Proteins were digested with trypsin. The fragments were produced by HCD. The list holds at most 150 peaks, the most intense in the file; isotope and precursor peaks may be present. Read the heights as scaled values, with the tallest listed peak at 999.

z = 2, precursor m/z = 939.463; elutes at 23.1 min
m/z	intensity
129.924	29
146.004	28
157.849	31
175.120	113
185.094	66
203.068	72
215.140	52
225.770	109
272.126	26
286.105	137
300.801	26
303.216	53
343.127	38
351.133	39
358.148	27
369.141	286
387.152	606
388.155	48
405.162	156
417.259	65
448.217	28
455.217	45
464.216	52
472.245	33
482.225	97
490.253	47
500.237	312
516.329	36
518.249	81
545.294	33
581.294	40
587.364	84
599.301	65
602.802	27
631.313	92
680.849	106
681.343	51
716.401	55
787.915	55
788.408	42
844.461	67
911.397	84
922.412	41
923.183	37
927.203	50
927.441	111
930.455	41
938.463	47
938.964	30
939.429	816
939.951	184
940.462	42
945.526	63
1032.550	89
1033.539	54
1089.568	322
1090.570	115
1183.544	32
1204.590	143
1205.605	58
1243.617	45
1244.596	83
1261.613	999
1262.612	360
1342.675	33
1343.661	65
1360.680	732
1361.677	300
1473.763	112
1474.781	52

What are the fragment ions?
  175.120 y1
  303.216 y2
  417.259 y3
  516.329 y4
  587.364 y5
  716.401 y6
  844.461 y7
  945.526 y8
  1032.550 y9
  1089.568 y10
  545.294 y10^2
  1204.590 y11
  602.802 y11^2
  1261.613 y12
  631.313 y12^2
  1360.680 y13
  680.849 y13^2
  1473.763 y14
  787.915 y15^2
  203.068 b2
  405.162 b4
  518.249 b5
  1243.617 y12-H2O
  1244.596 y12-NH3
  1342.675 y13-H2O
  1343.661 y13-NH3
  286.105 b3-H2O
  387.152 b4-H2O
  500.237 b5-H2O
  599.301 b6-H2O
  490.253 a5
  930.455 prec-H2O^2
  215.140 internal TI
  272.126 internal VGD
  388.155 b4-H2O 13C
  1090.570 y10 13C
  1262.612 y12 13C
  1361.677 y13 13C

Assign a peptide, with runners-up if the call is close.
DSTTIVGDGSTQEAVNKR (0.99)

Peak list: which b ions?
b2, b4 and b5.